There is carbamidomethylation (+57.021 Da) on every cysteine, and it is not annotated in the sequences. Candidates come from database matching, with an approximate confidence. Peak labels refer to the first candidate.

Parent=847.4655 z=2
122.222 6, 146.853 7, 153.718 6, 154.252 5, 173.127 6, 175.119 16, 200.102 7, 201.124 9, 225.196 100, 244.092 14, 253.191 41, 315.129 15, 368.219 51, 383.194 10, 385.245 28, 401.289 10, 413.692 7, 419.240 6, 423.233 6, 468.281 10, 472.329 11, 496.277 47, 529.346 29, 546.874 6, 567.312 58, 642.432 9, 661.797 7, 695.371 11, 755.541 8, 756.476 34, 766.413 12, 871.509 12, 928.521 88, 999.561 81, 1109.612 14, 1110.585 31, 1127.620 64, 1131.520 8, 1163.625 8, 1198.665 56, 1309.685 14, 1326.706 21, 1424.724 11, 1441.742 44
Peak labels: {"175.119": "y1+", "200.102": "internal QA", "225.196": "a2+", "244.092": "internal DQ", "253.191": "b2+", "315.129": "internal DQA", "368.219": "b3+", "401.289": "y3+", "468.281": "a4+", "472.329": "y4+", "496.277": "b4+", "529.346": "y5+", "567.312": "b5+", "642.432": "y6+", "695.371": "b6+", "756.476": "y7+", "766.413": "b7+", "871.509": "y8+", "928.521": "y9+", "999.561": "y10+", "1109.612": "y11-H2O+", "1110.585": "y11-NH3+", "1127.620": "y11+", "1198.665": "y12+", "1309.685": "y13-NH3+", "1326.706": "y13+", "1424.724": "y14-NH3+", "1441.742": "y14+"}
Interpretation: [+26.0157]-LLDQAQAGDNIGALLR - 85%
PTMs: an acetaldehyde adduct on the N-terminus
Mass error: +0.3 ppm
Matched intensity: 87%
Order not shown by the fragments: L1-L2

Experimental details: The peptides come from proteins digested with trypsin. Note that the data were acquired on Q Exactive HF with HCD fragmentation.